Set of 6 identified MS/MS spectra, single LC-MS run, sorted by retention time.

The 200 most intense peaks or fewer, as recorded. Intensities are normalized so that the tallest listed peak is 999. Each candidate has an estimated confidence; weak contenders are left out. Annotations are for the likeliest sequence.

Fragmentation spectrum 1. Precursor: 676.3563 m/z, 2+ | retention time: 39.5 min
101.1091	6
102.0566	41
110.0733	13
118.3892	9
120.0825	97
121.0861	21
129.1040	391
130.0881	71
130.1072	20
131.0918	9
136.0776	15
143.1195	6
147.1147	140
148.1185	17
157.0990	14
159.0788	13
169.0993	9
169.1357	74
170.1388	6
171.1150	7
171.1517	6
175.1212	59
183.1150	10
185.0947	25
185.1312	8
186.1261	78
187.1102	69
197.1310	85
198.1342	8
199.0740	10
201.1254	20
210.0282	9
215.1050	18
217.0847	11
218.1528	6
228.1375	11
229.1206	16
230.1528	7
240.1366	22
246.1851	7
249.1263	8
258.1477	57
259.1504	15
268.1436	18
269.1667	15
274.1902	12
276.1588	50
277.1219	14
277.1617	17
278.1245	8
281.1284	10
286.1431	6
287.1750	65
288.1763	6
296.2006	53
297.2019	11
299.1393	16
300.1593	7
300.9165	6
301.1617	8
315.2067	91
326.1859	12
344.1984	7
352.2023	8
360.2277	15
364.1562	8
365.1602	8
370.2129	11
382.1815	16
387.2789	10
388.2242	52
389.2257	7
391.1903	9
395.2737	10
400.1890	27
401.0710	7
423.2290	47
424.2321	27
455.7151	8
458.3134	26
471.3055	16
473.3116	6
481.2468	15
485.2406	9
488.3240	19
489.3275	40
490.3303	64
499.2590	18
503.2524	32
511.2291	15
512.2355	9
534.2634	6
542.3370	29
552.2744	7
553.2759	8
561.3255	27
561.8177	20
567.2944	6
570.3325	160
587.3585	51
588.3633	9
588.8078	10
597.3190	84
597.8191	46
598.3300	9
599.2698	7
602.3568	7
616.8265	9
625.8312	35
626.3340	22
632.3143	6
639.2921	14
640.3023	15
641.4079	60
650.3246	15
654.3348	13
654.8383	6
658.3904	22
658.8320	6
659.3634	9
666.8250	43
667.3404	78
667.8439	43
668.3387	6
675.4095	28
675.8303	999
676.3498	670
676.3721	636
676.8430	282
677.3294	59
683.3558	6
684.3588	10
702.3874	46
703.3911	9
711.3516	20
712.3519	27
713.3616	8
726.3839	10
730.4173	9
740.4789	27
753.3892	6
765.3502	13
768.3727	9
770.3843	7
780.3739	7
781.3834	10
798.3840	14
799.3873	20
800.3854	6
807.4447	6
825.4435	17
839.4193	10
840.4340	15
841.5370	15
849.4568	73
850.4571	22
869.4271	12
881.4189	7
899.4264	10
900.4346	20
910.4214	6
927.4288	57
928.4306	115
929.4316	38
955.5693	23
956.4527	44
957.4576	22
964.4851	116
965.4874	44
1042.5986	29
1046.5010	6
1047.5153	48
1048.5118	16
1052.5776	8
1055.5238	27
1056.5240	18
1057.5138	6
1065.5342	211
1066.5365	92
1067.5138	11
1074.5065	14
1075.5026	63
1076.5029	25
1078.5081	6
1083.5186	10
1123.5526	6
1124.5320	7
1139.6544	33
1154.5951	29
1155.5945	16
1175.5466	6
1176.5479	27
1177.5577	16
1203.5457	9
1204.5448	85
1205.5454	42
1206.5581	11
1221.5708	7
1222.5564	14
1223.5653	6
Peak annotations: 175.1212 = y1, 274.1902 = y2, 387.2789 = y3, 458.3134 = y4, 587.3585 = y5, 702.3874 = y6, 849.4568 = y7, 964.4851 = y8, 1065.5342 = y9, 597.3190 = y10++, 625.8312 = y11++, 159.0788 = b2, 287.1750 = b3, 388.2242 = b4, 503.2524 = b5, 650.3246 = b6, 765.3502 = b7, 570.3325 = y5-NH3, 1047.5153 = y9-H2O, 588.8078 = y10-NH3++, 616.8265 = y11-H2O++, 269.1667 = b3-H2O, 370.2129 = b4-H2O, 485.2406 = b5-H2O, 632.3143 = b6-H2O, 360.2277 = a4, 676.3498 = precursor++, 364.1562 = int TDF, 101.1091 = imm. K, 102.0566 = imm. E, 120.0825 = imm. F, 121.0861 = imm. F 13C, 288.1763 = b3 13C, 389.2257 = b4 13C, 588.3633 = y5 13C, 597.8191 = y10++ 13C, 626.3340 = y11++ 13C, 703.3911 = y6 13C, 850.4571 = y7 13C, 965.4874 = y8 13C, 1048.5118 = y9-H2O 13C, 1066.5365 = y9 13C
Best match: TGKTDFDEALVR, 0.99
Modifications: none; Elemental formula: C58H94N16O21; Matched intensity: 29%; Bond coverage: 11 of 11; Observed mass: 1350.698 Da

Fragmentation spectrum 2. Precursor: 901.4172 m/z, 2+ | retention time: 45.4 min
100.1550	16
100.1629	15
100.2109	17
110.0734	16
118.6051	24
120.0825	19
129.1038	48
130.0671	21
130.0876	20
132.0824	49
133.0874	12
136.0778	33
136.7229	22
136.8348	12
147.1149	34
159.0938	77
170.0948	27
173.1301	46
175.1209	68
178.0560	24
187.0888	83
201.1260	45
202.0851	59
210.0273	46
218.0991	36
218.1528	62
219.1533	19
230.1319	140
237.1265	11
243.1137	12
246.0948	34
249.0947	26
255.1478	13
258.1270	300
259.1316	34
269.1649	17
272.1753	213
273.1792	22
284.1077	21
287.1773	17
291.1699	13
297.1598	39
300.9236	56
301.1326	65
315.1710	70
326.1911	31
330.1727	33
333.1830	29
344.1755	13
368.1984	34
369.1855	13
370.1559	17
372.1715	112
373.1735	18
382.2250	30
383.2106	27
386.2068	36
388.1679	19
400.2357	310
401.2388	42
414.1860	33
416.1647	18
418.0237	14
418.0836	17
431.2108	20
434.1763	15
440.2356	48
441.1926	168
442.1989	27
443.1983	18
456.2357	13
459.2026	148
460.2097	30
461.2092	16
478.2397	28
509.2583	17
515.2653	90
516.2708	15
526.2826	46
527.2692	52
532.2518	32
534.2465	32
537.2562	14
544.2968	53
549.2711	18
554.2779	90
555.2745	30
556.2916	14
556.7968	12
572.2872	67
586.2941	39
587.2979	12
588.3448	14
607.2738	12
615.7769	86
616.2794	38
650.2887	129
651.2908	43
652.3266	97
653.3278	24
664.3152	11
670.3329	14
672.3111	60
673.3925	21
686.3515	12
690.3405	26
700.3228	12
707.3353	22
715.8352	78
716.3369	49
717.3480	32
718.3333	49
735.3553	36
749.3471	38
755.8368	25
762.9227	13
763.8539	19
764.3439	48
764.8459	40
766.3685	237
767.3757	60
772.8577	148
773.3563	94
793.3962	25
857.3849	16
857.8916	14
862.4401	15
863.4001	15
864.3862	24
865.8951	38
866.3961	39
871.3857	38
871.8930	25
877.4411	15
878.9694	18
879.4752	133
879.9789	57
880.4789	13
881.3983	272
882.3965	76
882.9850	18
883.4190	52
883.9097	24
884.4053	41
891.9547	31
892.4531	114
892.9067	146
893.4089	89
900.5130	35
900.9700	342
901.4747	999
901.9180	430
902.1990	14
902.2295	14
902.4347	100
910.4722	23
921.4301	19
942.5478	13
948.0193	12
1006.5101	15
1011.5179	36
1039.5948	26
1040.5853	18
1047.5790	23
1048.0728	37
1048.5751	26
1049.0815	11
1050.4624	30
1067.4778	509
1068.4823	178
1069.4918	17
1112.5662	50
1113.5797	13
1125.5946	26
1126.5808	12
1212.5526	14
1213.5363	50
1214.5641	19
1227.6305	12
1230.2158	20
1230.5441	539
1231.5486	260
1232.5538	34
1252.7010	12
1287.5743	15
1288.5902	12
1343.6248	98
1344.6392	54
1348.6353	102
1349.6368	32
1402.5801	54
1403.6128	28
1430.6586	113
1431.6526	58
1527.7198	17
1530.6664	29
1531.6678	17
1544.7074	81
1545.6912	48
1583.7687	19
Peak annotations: 175.1209 = y1, 272.1753 = y2, 400.2357 = y3, 515.2653 = y4, 652.3266 = y5, 766.3685 = y6, 881.3983 = y7, 1067.4778 = y8, 534.2465 = y8++, 1230.5441 = y9, 615.7769 = y9++, 1343.6248 = y10, 672.3111 = y10++, 1430.6586 = y11, 715.8352 = y11++, 1544.7074 = y12, 772.8577 = y12++, 865.8951 = y13++, 258.1270 = b2, 372.1715 = b3, 459.2026 = b4, 572.2872 = b5, 735.3553 = b6, 921.4301 = b7, 1287.5743 = b10, 1530.6664 = b12, 255.1478 = y2-NH3, 382.2250 = y3-H2O, 383.2106 = y3-NH3, 749.3471 = y6-NH3, 1050.4624 = y8-NH3, 763.8539 = y12-H2O++, 764.3439 = y12-NH3++, 857.3849 = y13-NH3++, 441.1926 = b4-H2O, 554.2779 = b5-H2O, 718.3333 = b6-NH3, 230.1319 = a2, 344.1755 = a3, 431.2108 = a4, 544.2968 = a5, 892.9067 = precursor-NH3++, 173.1301 = int SL-CO, 201.1260 = int SL, 202.0851 = int NS, 297.1598 = int NSL-H2O, 301.1326 = int WN, 315.1710 = int NSL, 370.1559 = int WNS-H2O, 388.1679 = int WNS, 416.1647 = int WDN, 110.0734 = imm. H, 136.0778 = imm. Y, 159.0938 = imm. W, 259.1316 = b2 13C, 273.1792 = y2 13C, 373.1735 = b3 13C, 401.2388 = y3 13C, 442.1989 = b4-H2O 13C, 460.2097 = b4 13C, 461.2092 = b4 13C2, 516.2708 = y4 13C, 616.2794 = y9++ 13C, 653.3278 = y5 13C, 716.3369 = y11++ 13C, 764.8459 = y12-NH3++ 13C, 767.3757 = y6 13C, 773.3563 = y12++ 13C, 857.8916 = y13-NH3++ 13C, 866.3961 = y13++ 13C, 882.3965 = y7 13C, 893.4089 = precursor-NH3++ 13C, 1068.4823 = y8 13C, 1069.4918 = y8 13C2, 1231.5486 = y9 13C, 1232.5538 = y9 13C2, 1344.6392 = y10 13C, 1431.6526 = y11 13C, 1531.6678 = b12 13C
Best match: AWNSLYWDNHDQPR, 0.99
Modifications: none; Elemental formula: C81H108N24O24; Matched intensity: 56%; Bond coverage: 13 of 13; Observed mass: 1800.820 Da

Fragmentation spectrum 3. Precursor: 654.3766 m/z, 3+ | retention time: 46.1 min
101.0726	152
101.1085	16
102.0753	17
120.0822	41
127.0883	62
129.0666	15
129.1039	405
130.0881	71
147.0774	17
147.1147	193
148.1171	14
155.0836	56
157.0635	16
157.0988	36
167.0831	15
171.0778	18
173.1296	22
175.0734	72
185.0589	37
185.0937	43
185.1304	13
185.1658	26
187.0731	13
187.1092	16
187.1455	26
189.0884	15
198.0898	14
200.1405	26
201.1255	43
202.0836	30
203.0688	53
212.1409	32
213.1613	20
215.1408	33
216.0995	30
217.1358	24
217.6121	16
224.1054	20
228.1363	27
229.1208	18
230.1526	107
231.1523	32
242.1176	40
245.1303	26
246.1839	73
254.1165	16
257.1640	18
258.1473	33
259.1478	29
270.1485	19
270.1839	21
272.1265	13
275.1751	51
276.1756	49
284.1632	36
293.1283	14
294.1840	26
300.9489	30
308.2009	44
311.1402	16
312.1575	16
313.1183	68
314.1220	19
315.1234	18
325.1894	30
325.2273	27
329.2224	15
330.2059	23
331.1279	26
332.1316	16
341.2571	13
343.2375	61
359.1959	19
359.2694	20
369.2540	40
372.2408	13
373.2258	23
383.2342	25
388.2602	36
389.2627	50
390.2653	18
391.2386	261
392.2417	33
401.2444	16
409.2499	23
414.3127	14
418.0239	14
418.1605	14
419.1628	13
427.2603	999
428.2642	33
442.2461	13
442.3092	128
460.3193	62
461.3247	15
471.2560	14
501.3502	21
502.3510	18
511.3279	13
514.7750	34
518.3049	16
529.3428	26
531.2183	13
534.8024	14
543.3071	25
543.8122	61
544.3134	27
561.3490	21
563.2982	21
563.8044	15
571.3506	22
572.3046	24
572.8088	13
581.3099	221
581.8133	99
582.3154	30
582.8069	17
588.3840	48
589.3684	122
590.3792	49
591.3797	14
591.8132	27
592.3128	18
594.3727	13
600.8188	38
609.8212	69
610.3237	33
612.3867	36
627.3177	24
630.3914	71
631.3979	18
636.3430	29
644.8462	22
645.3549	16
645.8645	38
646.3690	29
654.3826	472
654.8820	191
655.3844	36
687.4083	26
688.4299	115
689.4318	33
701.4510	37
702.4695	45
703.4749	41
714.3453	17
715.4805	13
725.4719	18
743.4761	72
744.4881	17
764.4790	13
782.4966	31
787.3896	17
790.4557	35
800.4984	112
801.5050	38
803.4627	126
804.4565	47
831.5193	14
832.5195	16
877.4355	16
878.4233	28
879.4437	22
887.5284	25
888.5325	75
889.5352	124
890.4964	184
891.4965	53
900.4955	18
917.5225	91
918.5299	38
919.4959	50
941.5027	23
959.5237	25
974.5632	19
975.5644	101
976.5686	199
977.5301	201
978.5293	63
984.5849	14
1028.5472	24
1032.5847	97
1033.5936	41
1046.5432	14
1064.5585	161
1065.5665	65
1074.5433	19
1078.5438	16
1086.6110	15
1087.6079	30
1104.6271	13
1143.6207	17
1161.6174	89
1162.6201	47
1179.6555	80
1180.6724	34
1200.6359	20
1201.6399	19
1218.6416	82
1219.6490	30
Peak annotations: 147.1147 = y1, 246.1839 = y2, 359.2694 = y3, 460.3193 = y4, 589.3684 = y5, 688.4299 = y6, 803.4627 = y7, 890.4964 = y8, 977.5301 = y9, 1064.5585 = y10, 1161.6174 = y11, 581.3099 = y11++, 1218.6416 = y12, 609.8212 = y12++, 230.1526 = b2, 343.2375 = b3, 442.3092 = b4, 529.3428 = b5, 630.3914 = b6, 743.4761 = b7, 372.2408 = b7++, 800.4984 = b8, 984.5849 = b10, 129.1039 = y1-H2O, 130.0881 = y1-NH3, 341.2571 = y3-H2O, 571.3506 = y5-H2O, 959.5237 = y9-H2O, 1046.5432 = y10-H2O, 572.3046 = y11-H2O++, 1200.6359 = y12-H2O, 600.8188 = y12-H2O++, 212.1409 = b2-H2O, 325.2273 = b3-H2O, 511.3279 = b5-H2O, 612.3867 = b6-H2O, 725.4719 = b7-H2O, 782.4966 = b8-H2O, 414.3127 = a4, 715.4805 = a7, 224.1054 = int GPS-H2O, 242.1176 = int GPS, 254.1165 = int PSS-H2O, 272.1265 = int PSS, 359.1959 = int STLG, 401.2444 = int IVST, 101.1085 = imm. K, 148.1171 = y1 13C, 461.3247 = y4 13C, 572.8088 = y11-H2O++ 13C, 581.8133 = y11++ 13C, 582.3154 = y11++ 13C2, 610.3237 = y12++ 13C, 631.3979 = b6 13C, 689.4318 = y6 13C, 801.5050 = b8 13C, 891.4965 = y8 13C, 978.5293 = y9 13C, 1065.5665 = y10 13C, 1162.6201 = y11 13C, 1201.6399 = y12-H2O 13C, 1219.6490 = y12 13C
Best match: TKIVSTLGPSSSDVETIVK, 0.99
Modifications: none; Elemental formula: C85H149N21O31; Matched intensity: 38%; Bond coverage: 17 of 18; Protein match: Pyruvate kinase (pyk, A0AB35G0F5); Observed mass: 1960.108 Da
Likely also present: DSQSGELSLLQK, 2+, precursor 652.85. Ions: 203.0688 = b2, 275.1751 = y2, 331.1279 = b3, 388.2602 = y3, 418.1605 = b4, 501.3502 = y4, 887.5284 = y8, 974.5632 = y9

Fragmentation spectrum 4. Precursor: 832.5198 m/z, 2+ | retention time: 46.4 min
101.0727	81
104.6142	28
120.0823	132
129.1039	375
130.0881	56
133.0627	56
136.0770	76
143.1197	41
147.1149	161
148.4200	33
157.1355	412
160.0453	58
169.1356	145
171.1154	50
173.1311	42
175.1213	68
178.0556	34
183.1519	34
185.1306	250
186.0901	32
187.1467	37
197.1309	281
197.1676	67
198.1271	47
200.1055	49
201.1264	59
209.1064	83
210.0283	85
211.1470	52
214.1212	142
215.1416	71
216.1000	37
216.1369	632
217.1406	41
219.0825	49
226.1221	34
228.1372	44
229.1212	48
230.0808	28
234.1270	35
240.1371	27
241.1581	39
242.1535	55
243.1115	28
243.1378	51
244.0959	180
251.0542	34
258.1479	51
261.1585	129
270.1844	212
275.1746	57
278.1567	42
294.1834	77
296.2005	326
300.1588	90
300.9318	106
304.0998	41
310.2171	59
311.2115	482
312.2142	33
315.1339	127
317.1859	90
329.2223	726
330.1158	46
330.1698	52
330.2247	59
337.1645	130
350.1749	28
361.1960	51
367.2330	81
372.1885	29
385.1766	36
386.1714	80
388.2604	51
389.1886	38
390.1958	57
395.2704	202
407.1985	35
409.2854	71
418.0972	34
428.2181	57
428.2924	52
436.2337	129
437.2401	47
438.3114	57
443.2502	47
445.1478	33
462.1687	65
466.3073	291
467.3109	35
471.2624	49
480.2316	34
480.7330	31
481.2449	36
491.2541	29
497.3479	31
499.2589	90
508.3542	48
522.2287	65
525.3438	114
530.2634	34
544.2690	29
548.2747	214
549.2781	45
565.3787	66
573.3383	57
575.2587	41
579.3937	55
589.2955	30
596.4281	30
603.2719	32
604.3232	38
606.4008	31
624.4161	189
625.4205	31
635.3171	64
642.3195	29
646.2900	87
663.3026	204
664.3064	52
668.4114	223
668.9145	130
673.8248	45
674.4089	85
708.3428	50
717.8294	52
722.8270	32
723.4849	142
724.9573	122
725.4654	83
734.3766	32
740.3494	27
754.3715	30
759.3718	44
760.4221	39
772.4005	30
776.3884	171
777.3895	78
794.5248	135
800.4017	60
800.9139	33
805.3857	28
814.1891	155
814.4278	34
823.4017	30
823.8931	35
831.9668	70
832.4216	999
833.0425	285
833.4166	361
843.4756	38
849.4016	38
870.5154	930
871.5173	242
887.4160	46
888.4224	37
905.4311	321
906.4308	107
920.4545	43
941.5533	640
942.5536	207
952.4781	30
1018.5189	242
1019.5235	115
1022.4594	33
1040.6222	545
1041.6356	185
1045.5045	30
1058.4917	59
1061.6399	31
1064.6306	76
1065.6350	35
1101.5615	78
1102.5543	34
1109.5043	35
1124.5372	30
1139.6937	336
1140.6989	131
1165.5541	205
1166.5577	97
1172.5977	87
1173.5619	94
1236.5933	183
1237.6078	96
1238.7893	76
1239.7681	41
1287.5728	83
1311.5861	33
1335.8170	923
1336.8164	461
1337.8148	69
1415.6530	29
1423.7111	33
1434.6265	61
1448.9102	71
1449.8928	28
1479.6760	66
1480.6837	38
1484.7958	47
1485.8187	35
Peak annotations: 147.1149 = y1, 275.1746 = y2, 388.2604 = y3, 573.3383 = y5, 870.5154 = y8, 941.5533 = y9, 1040.6222 = y10, 1139.6937 = y11, 1335.8170 = y13, 668.4114 = y13++, 1448.9102 = y14, 724.9573 = y14++, 216.1369 = b2, 329.2223 = b3, 525.3438 = b5, 624.4161 = b6, 723.4849 = b7, 794.5248 = b8, 129.1039 = y1-H2O, 130.0881 = y1-NH3, 258.1479 = y2-NH3, 198.1271 = b2-H2O, 311.2115 = b3-H2O, 606.4008 = b6-H2O, 497.3479 = a5, 143.1197 = int VA-CO, 169.1356 = int PV-CO, 171.1154 = int VA, 173.1311 = int VT-CO, 183.1519 = int LP-CO, 186.0901 = int GQ, 197.1309 = int PV, 201.1264 = int VT, 211.1470 = int LP, 242.1535 = int QL, 270.1844 = int VVA, 296.2005 = int PVV, 310.2171 = int LPV, 395.2704 = int PVVV, 409.2854 = int LPVV, 438.3114 = int KLPV, 466.3073 = int PVVVA, 101.0727 = imm. Q, 217.1406 = b2 13C, 312.2142 = b3-H2O 13C, 330.2247 = b3 13C, 467.3109 = int PVVVA 13C, 625.4205 = b6 13C, 668.9145 = y13++ 13C, 725.4654 = y14++ 13C, 871.5173 = y8 13C, 942.5536 = y9 13C, 1140.6989 = y11 13C, 1336.8164 = y13 13C, 1337.8148 = y13 13C2
Best match: SKLPVVVAPVTGQLQK, 0.99
Modifications: none; Elemental formula: C76H134N20O21; Matched intensity: 49%; Bond coverage: 10 of 15; Observed mass: 1663.025 Da

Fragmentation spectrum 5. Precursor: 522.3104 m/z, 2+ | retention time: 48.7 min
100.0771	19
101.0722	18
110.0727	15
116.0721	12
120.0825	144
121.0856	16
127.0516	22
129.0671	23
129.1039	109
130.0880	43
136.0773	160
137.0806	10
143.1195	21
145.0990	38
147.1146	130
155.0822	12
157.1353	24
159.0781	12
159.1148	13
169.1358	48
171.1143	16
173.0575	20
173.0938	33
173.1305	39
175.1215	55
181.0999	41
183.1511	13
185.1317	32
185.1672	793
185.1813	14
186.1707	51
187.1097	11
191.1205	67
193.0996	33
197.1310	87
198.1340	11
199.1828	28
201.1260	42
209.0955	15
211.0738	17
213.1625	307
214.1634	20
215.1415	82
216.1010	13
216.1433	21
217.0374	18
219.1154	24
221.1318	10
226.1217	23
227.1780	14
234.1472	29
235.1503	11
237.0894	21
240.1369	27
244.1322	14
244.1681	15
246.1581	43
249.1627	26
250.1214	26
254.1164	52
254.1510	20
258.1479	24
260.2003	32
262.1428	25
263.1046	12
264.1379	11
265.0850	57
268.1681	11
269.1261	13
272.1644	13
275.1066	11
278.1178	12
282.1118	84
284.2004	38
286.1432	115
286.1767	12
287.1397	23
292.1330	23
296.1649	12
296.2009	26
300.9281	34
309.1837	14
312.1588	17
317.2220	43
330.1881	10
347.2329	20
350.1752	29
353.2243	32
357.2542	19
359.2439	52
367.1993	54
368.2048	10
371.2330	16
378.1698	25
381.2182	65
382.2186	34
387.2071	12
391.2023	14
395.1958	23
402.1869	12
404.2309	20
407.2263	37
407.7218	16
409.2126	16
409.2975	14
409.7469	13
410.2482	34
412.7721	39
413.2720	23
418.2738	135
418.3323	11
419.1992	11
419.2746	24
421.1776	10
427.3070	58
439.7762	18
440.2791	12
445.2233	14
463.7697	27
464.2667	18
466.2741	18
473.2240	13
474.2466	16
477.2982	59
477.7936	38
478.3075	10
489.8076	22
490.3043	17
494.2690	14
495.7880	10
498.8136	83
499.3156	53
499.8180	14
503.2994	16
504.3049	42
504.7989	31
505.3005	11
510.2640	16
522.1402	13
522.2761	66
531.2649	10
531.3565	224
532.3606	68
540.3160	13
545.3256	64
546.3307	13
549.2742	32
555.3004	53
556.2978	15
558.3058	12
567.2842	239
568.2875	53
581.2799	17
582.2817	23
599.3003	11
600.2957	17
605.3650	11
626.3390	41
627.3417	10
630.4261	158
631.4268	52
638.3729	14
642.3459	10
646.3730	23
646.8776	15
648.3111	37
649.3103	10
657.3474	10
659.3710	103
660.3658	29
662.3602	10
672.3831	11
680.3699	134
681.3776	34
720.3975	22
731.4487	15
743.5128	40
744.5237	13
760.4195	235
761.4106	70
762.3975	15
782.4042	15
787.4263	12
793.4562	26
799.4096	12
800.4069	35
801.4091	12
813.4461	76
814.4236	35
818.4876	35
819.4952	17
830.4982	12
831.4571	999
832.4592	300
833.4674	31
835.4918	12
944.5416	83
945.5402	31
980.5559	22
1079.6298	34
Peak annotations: 175.1215 = y1, 246.1581 = y2, 359.2439 = y3, 545.3256 = y4, 659.3710 = y5, 330.1881 = y5++, 760.4195 = y6, 831.4571 = y7, 944.5416 = y8, 213.1625 = b2, 284.2004 = b3, 642.3459 = y5-NH3, 813.4461 = y7-H2O, 814.4236 = y7-NH3, 407.2263 = y7-H2O++, 407.7218 = y7-NH3++, 463.7697 = y8-H2O++, 185.1672 = a2, 145.0990 = int AT-CO, 155.0822 = int AT-H2O, 157.1353 = int IA-CO, 173.0938 = int AT, 185.1317 = int IA, 216.1010 = int TN, 269.1261 = int ATN-H2O, 287.1397 = int ATN, 186.1707 = a2 13C, 214.1634 = b2 13C, 464.2667 = y8-H2O++ 13C, 546.3307 = y4 13C, 832.4592 = y7 13C, 833.4674 = y7 13C2, 945.5402 = y8 13C
Best match: VIATNWLAR, 0.99
Modifications: none; Elemental formula: C48H78N14O12; Matched intensity: 40%; Bond coverage: 8 of 8; Protein match: Multifunctional fusion protein (murI, A0ABP2B836); Observed mass: 1042.606 Da
Likely also present: YQPVVFLDATTGKK, 3+, precursor 522.96. Ions: 147.1146 = y1, 292.1330 = b2, 605.3650 = y6, 720.3975 = y7, 980.5559 = y9, 1079.6298 = y10

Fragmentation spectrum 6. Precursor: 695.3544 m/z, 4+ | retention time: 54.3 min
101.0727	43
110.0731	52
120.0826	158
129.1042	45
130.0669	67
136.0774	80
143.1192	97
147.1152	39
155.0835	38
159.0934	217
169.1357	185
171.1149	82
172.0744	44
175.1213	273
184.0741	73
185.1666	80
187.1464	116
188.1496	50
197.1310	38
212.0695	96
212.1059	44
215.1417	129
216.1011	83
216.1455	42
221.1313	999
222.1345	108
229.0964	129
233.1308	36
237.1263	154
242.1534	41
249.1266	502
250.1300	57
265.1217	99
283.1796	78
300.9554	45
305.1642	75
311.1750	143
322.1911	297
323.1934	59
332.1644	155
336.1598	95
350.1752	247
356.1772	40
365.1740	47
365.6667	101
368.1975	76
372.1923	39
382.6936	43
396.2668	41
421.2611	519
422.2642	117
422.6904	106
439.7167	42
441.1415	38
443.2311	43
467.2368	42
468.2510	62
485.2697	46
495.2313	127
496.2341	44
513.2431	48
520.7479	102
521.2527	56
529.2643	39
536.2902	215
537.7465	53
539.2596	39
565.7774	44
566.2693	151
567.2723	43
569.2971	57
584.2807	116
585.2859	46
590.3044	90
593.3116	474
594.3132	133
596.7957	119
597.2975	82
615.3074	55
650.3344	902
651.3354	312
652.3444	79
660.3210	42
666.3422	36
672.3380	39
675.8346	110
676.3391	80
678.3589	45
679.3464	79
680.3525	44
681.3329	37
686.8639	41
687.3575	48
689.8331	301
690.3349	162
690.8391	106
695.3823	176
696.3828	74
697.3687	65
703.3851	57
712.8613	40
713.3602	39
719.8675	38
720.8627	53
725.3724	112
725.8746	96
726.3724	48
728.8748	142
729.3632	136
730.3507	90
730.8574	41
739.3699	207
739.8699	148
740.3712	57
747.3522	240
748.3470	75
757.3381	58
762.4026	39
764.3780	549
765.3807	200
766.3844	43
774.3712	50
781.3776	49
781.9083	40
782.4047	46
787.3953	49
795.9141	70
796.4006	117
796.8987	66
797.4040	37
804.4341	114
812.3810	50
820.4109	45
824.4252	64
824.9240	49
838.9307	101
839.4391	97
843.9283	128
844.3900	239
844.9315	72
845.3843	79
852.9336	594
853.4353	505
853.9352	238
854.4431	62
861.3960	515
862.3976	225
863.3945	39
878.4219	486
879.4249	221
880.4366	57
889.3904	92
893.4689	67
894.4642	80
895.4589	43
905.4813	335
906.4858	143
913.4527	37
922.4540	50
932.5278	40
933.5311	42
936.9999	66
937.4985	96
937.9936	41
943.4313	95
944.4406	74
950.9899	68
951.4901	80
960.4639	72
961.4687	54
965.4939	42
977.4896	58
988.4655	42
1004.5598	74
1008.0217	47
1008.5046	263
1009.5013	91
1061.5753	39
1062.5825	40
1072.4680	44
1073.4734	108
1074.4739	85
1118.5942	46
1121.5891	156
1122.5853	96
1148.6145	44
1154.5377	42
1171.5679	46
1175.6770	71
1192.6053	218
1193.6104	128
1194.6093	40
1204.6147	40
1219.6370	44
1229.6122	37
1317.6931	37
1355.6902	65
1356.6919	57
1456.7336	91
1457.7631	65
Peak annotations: 175.1213 = y1, 322.1911 = y2, 421.2611 = y3, 536.2902 = y4, 593.3116 = y5, 650.3344 = y6, 764.3780 = y7, 382.6936 = y7++, 878.4219 = y8, 439.7167 = y8++, 977.4896 = y9, 249.1266 = b2, 350.1752 = b3, 513.2431 = b4, 584.2807 = b5, 697.3687 = b6, 596.7957 = b10++, 689.8331 = b11++, 739.3699 = b12++, 795.9141 = b13++, 824.4252 = b14++, 852.9336 = b15++, 950.9899 = b17++, 1008.0217 = b18++, 729.3632 = b20+++, 305.1642 = y2-NH3, 747.3522 = y7-NH3, 861.3960 = y8-NH3, 960.4639 = y9-NH3, 529.2643 = y10-NH3++, 1171.5679 = y12-NH3, 332.1644 = b3-H2O, 495.2313 = b4-H2O, 566.2693 = b5-H2O, 787.3953 = b13-NH3++, 843.9283 = b15-H2O++, 221.1313 = a2, 143.1192 = int IG-CO, 155.0835 = int GP, 169.1357 = int PV-CO, 171.1149 = int IG, 172.0744 = int NG, 197.1310 = int PV, 212.1059 = int GGP, 229.0964 = int NN, 237.1263 = int TY-CO, 265.1217 = int TY, 311.1750 = int PVN, 336.1598 = int TYA, 368.1975 = int GPVN, 567.2723 = int KDHW, 110.0731 = imm. H, 120.0826 = imm. F, 136.0774 = imm. Y, 159.0934 = imm. W, 222.1345 = a2 13C, 250.1300 = b2 13C, 323.1934 = y2 13C, 422.2642 = y3 13C, 496.2341 = b4-H2O 13C, 585.2859 = b5 13C, 594.3132 = y5 13C, 597.2975 = b10++ 13C, 651.3354 = y6 13C, 652.3444 = y6 13C2, 690.3349 = b11++ 13C, 690.8391 = b11++ 13C2, 739.8699 = b12++ 13C, 740.3712 = b12++ 13C2, 765.3807 = y7 13C, 766.3844 = y7 13C2, 824.9240 = b14++ 13C, 853.4353 = b15++ 13C, 853.9352 = b15++ 13C2, 854.4431 = b15++ 13C3, 862.3976 = y8-NH3 13C, 863.3945 = y8-NH3 13C2, 879.4249 = y8 13C, 951.4901 = b17++ 13C, 961.4687 = y9-NH3 13C
Best match: TFTYALDKDHWVIGGPVNNGGDVFR, 0.99
Modifications: none; Elemental formula: C127H184N34O37; Matched intensity: 62%; Bond coverage: 20 of 24; Observed mass: 2777.388 Da

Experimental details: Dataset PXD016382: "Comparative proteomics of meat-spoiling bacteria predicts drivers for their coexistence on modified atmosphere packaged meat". Sample details: material: bacterial cells; medium: meat simulation medium; time: exponential growth phase. The enzyme used for digestion was trypsin. The measurements used Q Exactive HF-X as the mass spectrometer and HCD for fragmentation.